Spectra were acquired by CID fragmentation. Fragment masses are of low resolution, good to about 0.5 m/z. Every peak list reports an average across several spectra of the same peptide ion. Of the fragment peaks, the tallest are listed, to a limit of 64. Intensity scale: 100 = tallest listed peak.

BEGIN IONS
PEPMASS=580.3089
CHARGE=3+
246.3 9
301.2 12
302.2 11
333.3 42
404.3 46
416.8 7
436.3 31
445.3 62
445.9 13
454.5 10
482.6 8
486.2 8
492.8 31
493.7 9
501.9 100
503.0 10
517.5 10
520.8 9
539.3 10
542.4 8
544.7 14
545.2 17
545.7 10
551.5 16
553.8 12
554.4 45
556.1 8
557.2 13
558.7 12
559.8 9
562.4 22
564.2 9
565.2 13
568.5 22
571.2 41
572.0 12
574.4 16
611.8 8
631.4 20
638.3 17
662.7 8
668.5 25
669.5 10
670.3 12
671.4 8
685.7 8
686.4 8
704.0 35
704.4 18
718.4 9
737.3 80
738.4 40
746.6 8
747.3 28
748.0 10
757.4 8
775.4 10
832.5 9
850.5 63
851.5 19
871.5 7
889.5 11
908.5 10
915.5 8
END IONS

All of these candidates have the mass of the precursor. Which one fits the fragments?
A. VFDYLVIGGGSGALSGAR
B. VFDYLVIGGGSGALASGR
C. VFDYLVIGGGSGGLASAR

The peptide is VFDYLVIGGGSGGLASAR (C). Matched b and y fragment ions: 16 for A, 15 for B and 18 for C.

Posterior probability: 99%
Identified fragments: 246.3 y2, 333.3 y3, 404.3 y4, 416.8 y10^2, 445.3 y11^2, 501.9 y12^2, 517.5 y5, 542.4 y13-H2O^2, 551.5 y13^2, 574.4 y6, 611.8 b13^2, 631.4 y7, 638.3 b5, 668.5 b14^2, 704.0 b15^2, 718.4 y8, 737.3 b6, 738.4 b6 iso1, 747.3 b16^2 or y16^2, 775.4 y9, 832.5 y10, 850.5 b7, 851.5 b7 iso1, 871.5 y11-H2O, 889.5 y11